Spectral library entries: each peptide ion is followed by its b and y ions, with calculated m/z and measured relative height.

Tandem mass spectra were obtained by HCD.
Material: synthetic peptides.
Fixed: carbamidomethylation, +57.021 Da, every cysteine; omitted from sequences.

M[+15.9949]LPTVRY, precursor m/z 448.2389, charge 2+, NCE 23
182.081/1 y1
261.127/19 b2
318.179/16 y5 2+
338.182/1 y2
357.702/1 b6 2+
358.180/1 b3
437.251/1 y3
538.298/3 y4
558.296/1 b5
635.351/100 y5
748.435/2 y6

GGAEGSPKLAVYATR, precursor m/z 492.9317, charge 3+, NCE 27
115.050/9 b2
174.106/1 y3 2+
175.119/4 y1
186.087/26 b3
255.637/17 y4 2+
276.167/9 y2
305.171/5 y5 2+
315.130/11 b4
340.690/1 y6 2+
342.669/1 b8 2+
347.204/37 y3
372.151/1 b5
399.211/1 b9 2+
434.730/5 b10 2+
459.183/3 b6
461.279/5 y8 2+
484.264/1 b11 2+
509.806/47 y9 2+
510.267/89 y4
553.322/16 y10 2+
556.236/1 b7
565.796/1 b12 2+
581.833/100 y11 2+
609.336/34 y5
646.354/90 y12 2+
651.838/1 b14 2+
680.373/26 y6
681.872/33 y13 2+
684.331/4 b8
710.383/2 y14 2+
793.457/17 y7
797.415/7 b9
868.452/23 b10
921.552/3 y8
967.521/9 b11
1018.604/2 y9
1130.584/1 b12

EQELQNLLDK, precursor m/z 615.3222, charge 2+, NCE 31
147.113/28 y1
258.108/32 b2
262.140/80 y2
365.708/2 y6 2+
375.224/58 y3
387.151/13 b3
422.250/5 y7 2+
486.772/1 y8 2+
488.308/33 y4
500.235/2 b4
550.801/1 y9 2+
602.351/91 y5
628.294/1 b5
730.409/100 y6
742.337/2 b6
843.493/80 y7
855.421/2 b7
972.536/98 y8
1100.595/1 y9

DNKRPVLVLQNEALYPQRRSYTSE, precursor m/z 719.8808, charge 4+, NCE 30
148.060/7 y1
230.077/4 b2
235.092/2 y2
300.151/1 y7 3+
355.701/5 b6 2+
412.243/19 b7 2+
461.777/27 b8 2+
514.273/5 b4
518.319/16 b9 2+
562.278/6 y9 2+
582.348/9 b10 2+
614.631/2 y15 3+
639.370/4 b11 2+
643.810/8 y10 2+
652.325/4 y16 3+
700.352/15 y11 2+
703.891/4 b12 2+
710.394/10 b6
735.870/44 y12 2+
788.417/1 y20 3+
800.392/30 y13 2+
823.478/22 b7
857.413/100 y14 2+
877.483/2 b15 2+
883.149/7 y22 3+
921.442/79 y15 2+
922.547/20 b8
977.984/49 y16 2+
1027.519/12 y17 2+
1035.631/11 b9
1084.061/3 y18 2+
1163.690/3 b10

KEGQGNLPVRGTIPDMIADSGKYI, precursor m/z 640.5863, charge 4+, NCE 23
132.102/11 y1
295.165/3 y2
377.193/3 y7 2+
423.260/1 y3
433.735/3 y8 2+
480.282/6 y4
499.255/1 y9 2+
521.614/2 b15 3+
565.294/5 b16 3+
567.314/12 y5
579.306/7 y16 3+
602.989/5 b17 3+
605.295/2 y11 2+
626.668/2 b18 3+
675.878/19 b13 2+
682.341/25 y6
724.404/1 b14 2+
753.378/41 y7
781.918/52 b15 2+
810.081/14 b23 3+
811.081/3 y23 3+
847.438/100 b16 2+
866.462/5 y8
903.980/13 b17 2+
939.499/1 b18 2+
997.502/2 y9
1069.039/2 b21 2+

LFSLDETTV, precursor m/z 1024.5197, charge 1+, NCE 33
219.134/21 y2
261.160/95 b2
320.182/10 y3
348.192/100 b3
461.276/3 b4
564.251/7 y5
576.303/21 b5
705.345/6 b6
806.393/3 b7

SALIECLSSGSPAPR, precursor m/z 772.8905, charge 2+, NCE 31
159.076/14 b2
175.119/14 y1
272.160/67 b3
343.209/4 y3
385.245/10 b4
440.262/25 y4
514.287/4 b5
516.251/4 y10 2+
527.294/10 y5
584.315/30 y6
671.347/31 y7
674.318/3 b6
758.379/72 y8
787.402/4 b7
871.463/33 y9
874.434/2 b8
1031.494/60 y10
1160.536/100 y11
1273.609/24 b13
1273.620/24 y12
1386.705/2 y13

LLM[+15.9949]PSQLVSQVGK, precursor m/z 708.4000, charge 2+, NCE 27
147.113/2 y1
204.134/13 y2
227.175/25 b2
303.203/6 y3
374.211/33 b3
431.261/3 y4
471.264/1 b4
473.272/1 y9 2+
518.293/18 y5
521.798/10 y10 2+
558.296/1 b5
595.316/74 y11 2+
617.362/9 y6
651.858/3 y12 2+
686.354/2 b6
730.446/7 y7
799.438/2 b7
858.504/4 y8
898.507/2 b8
945.536/5 y9
985.539/1 b9
1042.589/100 y10
1113.597/1 b10
1189.625/8 y11
1212.666/1 b11
1269.687/1 b12
1302.709/1 y12

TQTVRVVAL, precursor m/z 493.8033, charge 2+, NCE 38
132.102/28 y1
203.139/18 y2
230.114/28 b2
293.669/10 b5 2+
331.161/2 b3
343.203/3 b6 2+
557.377/7 y5
586.331/18 b5
656.445/17 y6
685.399/17 b6
757.493/100 y7
784.468/12 b7
855.505/7 b8
885.552/4 y8